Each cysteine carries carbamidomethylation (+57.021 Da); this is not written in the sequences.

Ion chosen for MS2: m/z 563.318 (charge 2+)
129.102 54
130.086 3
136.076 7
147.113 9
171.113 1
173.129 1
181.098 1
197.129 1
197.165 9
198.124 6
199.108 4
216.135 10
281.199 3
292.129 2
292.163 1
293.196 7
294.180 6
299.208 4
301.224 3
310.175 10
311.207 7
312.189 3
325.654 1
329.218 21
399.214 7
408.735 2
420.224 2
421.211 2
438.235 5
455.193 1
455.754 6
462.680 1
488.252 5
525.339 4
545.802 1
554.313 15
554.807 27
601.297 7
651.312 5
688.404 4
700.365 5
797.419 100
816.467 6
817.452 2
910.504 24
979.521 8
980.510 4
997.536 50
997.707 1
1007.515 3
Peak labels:
y6: 797.419
y1-18: 129.102
y8: 997.536
prec-17^2: 554.807
y7: 910.504
b3: 329.218
prec-18^2: 554.313
y2: 310.175
b2: 216.135
y1: 147.113
b8: 979.521
y4: 601.297
b3-18: 311.207
y6^2: 399.214
imm. Y: 136.076
b2-18: 198.124
b7: 816.467
y7^2: 455.754
PVYQ internal: 488.252
y3: 438.235
PVYQY internal: 651.312
y5: 700.365
y8-17: 980.510
b6: 688.404
b5: 525.339
b2-17: 199.108
b3-17: 312.189
a3: 301.224
y1-17: 130.086
y3-18: 420.224
y3-17: 421.211
YQ internal: 292.129
b7^2: 408.735
PV internal: 197.129
YQY internal: 455.193
y2-18: 292.163
Matches:
  KSLPVYQYK (prob. 0.99)
PTMs: none | Molecular formula: C54H84N12O14 | Calculated mass: 1124.6230 Da | Intensity explained: 91% | Source protein: Pre-mRNA-splicing factor ATP-dependent RNA helicase-like protein cdc28 (cdc28, Q10752) | Measured neutral mass: 1124.621 Da

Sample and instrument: The sample was obtained from Schizosaccharomyces pombe. Sample conditions: strain: h- cwf28-TAP::KanMX4; genotype: Cwf28 C-terminally TAP-tagged; material: tandem affinity purification eluate from cells; treatment: bait: Cwf28-TAP; medium: YE + 5S, 32 °C; extract: tandem affinity purification, tryptic digest. Digestion: trypsin. Recorded with HCD fragmentation (instrument: LTQ Orbitrap Elite).